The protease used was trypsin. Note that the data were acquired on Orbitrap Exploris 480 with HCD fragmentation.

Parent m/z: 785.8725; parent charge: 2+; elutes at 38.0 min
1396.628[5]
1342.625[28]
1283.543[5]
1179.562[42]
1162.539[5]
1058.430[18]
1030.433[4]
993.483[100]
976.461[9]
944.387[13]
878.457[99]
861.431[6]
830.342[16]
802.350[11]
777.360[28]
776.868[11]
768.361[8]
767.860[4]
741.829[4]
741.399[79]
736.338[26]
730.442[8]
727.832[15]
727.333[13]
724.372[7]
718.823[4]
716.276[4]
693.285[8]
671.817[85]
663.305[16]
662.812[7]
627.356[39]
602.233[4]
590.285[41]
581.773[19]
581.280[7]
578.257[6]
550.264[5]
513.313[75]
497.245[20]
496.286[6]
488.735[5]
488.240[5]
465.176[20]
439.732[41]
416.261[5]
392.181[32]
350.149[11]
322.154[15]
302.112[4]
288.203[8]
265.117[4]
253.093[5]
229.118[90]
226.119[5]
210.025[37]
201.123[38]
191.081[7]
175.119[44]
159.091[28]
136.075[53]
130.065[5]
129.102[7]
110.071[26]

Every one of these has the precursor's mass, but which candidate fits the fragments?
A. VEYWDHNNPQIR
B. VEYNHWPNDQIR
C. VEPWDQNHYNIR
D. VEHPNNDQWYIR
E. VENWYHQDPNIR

Choose A, VEYWDHNNPQIR.

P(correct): 99%
Peak annotations: 110.071 imm. H, 136.075 imm. Y, 159.091 imm. W, 175.119 y1, 201.123 a2, 226.119 PQ internal, 229.118 b2, 253.093 DH internal, 288.203 y2, 302.112 WD internal, 322.154 YW-28 internal, 350.149 YW internal, 392.181 b3, 416.261 y3, 439.732 y7^2, 465.176 YWD internal, 488.240 y8-18^2, 488.735 y8-17^2, 496.286 y4-17, 497.245 y8^2, 513.313 y4, 550.264 a4, 578.257 b4, 581.280 y9-18^2, 581.773 y9-17^2, 590.285 y9^2, 602.233 YWDH internal, 627.356 y5, 662.812 y10-18^2, 663.305 y10-17^2, 671.817 y10^2, 693.285 b5, 724.372 y6-17, 727.333 y11-18^2, 727.832 y11-18^2 iso1, 736.338 y11^2, 741.399 y6, 776.868 parent-18^2, 777.360 parent-17^2, 802.350 a6, 830.342 b6, 861.431 y7-17, 878.457 y7, 944.387 b7, 976.461 y8-17, 993.483 y8, 1030.433 a8, 1058.430 b8, 1162.539 y9-17, 1179.562 y9, 1283.543 b10, 1342.625 y10, 1396.628 b11